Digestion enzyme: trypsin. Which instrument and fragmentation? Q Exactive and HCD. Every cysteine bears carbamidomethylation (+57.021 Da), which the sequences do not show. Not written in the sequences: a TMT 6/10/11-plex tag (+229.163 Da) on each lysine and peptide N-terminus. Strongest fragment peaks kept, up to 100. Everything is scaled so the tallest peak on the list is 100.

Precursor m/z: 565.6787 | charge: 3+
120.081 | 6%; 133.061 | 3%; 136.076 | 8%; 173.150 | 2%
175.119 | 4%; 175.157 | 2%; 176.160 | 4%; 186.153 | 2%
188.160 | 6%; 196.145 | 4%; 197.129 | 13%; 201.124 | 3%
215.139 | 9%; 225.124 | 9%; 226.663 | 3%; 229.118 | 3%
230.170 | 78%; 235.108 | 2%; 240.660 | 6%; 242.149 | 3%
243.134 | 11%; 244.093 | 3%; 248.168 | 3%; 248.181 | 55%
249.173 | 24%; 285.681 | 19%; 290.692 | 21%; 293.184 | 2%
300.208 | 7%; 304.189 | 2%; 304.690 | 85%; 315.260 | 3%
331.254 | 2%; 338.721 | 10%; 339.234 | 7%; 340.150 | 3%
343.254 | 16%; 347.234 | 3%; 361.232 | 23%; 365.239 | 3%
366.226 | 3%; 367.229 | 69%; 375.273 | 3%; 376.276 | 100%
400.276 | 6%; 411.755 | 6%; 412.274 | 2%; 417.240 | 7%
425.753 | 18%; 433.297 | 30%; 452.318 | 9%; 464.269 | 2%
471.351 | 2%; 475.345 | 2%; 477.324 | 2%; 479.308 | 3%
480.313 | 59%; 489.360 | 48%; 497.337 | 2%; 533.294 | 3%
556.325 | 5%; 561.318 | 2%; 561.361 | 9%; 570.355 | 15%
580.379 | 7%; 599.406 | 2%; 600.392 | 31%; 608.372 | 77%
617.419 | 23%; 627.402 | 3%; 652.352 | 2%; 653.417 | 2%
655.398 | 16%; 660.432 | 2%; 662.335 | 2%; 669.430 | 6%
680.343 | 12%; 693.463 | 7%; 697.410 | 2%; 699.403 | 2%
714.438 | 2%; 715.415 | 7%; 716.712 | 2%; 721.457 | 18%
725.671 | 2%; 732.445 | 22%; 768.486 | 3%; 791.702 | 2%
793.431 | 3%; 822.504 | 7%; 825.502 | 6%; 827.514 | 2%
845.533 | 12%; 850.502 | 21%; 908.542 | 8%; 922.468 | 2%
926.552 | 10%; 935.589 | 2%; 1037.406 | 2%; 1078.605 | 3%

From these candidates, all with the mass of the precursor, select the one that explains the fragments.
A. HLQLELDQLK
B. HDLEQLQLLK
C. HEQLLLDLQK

Answer A: HLQLELDQLK. Matched b and y ions per candidate: 15 for A, 3 for B and 9 for C.

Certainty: near certain, 99%
Assignments: y1 376.276, b3²⁺ 304.690, tag ion 230.170, b3 608.372, b1 367.229, b2 480.313, y2 489.360, y3-NH3 600.392, y3 617.419, b4²⁺ 361.232, y4 732.445, b5 850.502, b5²⁺ 425.753, b4 721.457, y5 845.533, int. LE 243.134, int. LE-CO 215.139, a2 452.318, int. LE-H2O 225.124, a5 822.504, a1 339.234, a3 580.379, y4-NH3 715.415, b5-NH3²⁺ 417.240, a4 693.463, b2²⁺ 240.660, b7 1078.605, int. DQ 244.093, int. LQ 242.149, int. LD 229.118, int. LD-CO 201.124, y4-H2O 714.438, y2-H2O 471.351, y5-H2O 827.514, y3-H2O 599.406